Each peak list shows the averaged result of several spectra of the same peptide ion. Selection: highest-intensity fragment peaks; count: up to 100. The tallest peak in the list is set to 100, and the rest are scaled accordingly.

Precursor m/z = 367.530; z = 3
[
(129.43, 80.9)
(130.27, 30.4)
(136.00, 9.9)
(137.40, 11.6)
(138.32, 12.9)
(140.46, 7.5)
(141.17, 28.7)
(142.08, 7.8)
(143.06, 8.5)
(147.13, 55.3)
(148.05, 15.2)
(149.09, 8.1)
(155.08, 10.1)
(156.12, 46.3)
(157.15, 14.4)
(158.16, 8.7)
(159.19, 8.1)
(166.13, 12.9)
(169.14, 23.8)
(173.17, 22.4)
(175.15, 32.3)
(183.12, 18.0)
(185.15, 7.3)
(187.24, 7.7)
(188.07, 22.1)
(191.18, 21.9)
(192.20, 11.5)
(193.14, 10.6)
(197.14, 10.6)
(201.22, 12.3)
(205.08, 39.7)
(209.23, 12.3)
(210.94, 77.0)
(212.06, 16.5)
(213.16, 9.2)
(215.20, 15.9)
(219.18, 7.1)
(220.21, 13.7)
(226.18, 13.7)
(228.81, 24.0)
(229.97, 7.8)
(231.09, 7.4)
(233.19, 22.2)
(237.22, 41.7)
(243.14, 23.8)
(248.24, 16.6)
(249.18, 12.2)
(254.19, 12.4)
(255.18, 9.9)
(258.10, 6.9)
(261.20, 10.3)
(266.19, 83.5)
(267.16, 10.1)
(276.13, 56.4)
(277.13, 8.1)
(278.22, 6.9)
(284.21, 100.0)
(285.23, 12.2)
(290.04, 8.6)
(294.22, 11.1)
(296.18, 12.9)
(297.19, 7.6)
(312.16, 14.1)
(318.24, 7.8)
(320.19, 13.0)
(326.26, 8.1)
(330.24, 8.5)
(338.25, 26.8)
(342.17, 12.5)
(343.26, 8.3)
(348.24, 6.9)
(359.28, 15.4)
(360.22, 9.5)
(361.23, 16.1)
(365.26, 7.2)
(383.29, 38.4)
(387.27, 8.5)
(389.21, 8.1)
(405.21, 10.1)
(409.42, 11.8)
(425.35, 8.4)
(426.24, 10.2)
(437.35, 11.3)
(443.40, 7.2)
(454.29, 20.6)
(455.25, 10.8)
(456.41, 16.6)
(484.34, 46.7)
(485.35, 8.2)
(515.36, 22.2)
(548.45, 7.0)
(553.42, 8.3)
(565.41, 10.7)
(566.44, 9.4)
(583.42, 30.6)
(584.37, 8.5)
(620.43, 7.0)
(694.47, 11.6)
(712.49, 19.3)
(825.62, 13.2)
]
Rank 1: AGM[+15.9949]LEVTVHK, probability 0.99
Modifications: oxidation on M3 | Calculated monoisotopic mass: 1099.5696 Da | Backbone bonds with an ion: 8 of 9 | Residues whose order the peaks leave open: G2-M3
Annotation: 147.13 = y1, 284.21 = y2, 383.29 = y3, 484.34 = y4, 583.42 = y5, 712.49 = y6, 825.62 = y7, 515.36 = y9²⁺, 276.13 = b3, 389.21 = b4, 409.42 = b8²⁺, 266.19 = y2-H2O, 365.26 = y3-H2O, 258.10 = b3-H2O, 485.35 = y4+i, 584.37 = y5+i

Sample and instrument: The sample derives from Zea mays. Ions fragmented via HCD. Low-resolution MS/MS; allow 0.5 m/z on fragment masses.